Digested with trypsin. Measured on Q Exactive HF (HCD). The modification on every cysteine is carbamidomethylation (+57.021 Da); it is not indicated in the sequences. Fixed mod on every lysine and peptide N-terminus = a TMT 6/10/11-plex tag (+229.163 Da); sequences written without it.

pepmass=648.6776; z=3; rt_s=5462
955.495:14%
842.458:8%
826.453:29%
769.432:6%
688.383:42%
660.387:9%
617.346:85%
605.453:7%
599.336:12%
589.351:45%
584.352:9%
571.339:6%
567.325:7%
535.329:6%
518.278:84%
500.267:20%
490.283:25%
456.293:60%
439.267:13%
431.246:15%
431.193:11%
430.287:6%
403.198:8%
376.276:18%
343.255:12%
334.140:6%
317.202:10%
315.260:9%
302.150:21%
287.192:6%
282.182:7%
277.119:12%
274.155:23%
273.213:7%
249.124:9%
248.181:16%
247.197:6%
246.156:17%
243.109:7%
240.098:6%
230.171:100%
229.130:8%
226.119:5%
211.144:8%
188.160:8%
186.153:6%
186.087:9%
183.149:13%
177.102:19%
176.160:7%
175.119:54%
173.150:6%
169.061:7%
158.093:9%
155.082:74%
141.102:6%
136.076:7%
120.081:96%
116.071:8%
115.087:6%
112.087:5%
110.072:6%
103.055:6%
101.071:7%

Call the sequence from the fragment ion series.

Taking the precursor at m/z 648.6776 with its charge of 3+, we get a neutral mass of 1943.011 Da.

y ions: C-terminus first, starting mass water plus a proton (19.018):
y1 175.119: +156.101 = R
y2 246.156: +71.037 = A
y4 456.293: +210.137 = perhaps L/I + P (order unknown)
y5 584.352: +128.059 = Q
y7 769.432: +185.080 = perhaps A + N, or G + Q (order unknown)
y8 826.453: +57.021 = G
y9 955.495: +129.042 = E
Spacing between the final y ion and MH+: 988.52 = a stretch that the mass alone does not identify

b ladder (N-terminus first), start = proton (1.007):
b1 317.202: +316.195 = S with the terminal +229.16
b? 431.246: +114.044 = a mass that would fit N, or G + G
b? 518.278: +87.032 = S
b? 617.346: +99.068 = V
b? 688.383: +71.037 = A
b? 842.458: +154.075 = perhaps G + P (order unknown)

The complement of y 955.495 lies 147.07 from b 842.458: F

Sequence with mass gaps: S<gap 114.044>SVA<gap 154.075>FEG<gap 185.080>Q<gap 210.137>AR.

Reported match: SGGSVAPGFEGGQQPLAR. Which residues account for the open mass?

114.044 = GG (calculated 114.043)
154.075 = PG (calculated 154.074)
185.080 = GQ (calculated 185.080)
210.137 = PL (calculated 210.137)
Calculated mass 1943.006 Da; observed 1943.011 Da.

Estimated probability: 0.99
Ions assigned:
  101.07 Q immonium
  112.09 R-NH3 immonium
  120.08 F immonium
  155.08 int(PG)
  158.09 y1-NH3
  175.12 y1
  183.15 int(PL-CO)
  186.09 int(GQ)
  211.14 int(PL)
  226.12 int(QP)
  229.13 y2-NH3
  230.17 whole tag
  243.11 int(GGQ)
  246.16 y2
  249.12 int(FE-CO)
  277.12 int(FE)
  282.18 int(PLA)
  302.15 int(PGF)
  317.20 b1
  334.14 int(GFE)
  431.19 int(PGFE)
  431.25 b3
  439.27 y4-NH3
  456.29 y4
  490.28 a4
  500.27 b4-H2O
  518.28 b4
  567.33 y5-NH3
  584.35 y5
  589.35 a5
  599.34 b5-H2O
  617.35 b5
  660.39 a6
  688.38 b6
  769.43 y7
  826.45 y8
  842.46 b8
  955.50 y9